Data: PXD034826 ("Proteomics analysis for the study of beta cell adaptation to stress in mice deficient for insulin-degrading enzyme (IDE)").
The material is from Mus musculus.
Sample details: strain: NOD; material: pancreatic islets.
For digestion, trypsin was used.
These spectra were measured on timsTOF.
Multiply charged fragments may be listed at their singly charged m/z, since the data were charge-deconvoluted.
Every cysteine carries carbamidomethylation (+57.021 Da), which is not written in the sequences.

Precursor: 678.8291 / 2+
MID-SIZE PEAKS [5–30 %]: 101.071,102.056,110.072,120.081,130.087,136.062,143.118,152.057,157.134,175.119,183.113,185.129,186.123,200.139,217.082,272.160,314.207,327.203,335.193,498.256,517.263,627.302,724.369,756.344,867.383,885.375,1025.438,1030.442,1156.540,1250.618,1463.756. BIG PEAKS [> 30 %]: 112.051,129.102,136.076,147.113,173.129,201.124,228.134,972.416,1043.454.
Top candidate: SLIASEEEYSTK (confidence 99%)
Modified residues: none | Intensity explained: 64% | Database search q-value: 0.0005 | Protein's organism: Mus musculus | Order not shown by the fragments: S1-L2, S5-E6, S10-T11
Peak labels: 173.13 = a2 | 201.12 = b2 | 1043.45 = y9 | 972.42 = y8 | 129.10 = y1-H2O | 136.08 = immonium Y | 147.11 = y1 | 314.21 = b3 | 1156.54 = y10 | 157.13 = internal-IA-CO | 185.13 = internal-IA | 498.26 = y4 | 335.19 = y3 | 130.09 = y1-NH3 | 102.06 = immonium E | 756.34 = y6 | 217.08 = internal-SE | 272.16 = internal-IAS | 627.30 = y5 | 183.11 = b2-H2O | 1025.44 = y9-H2O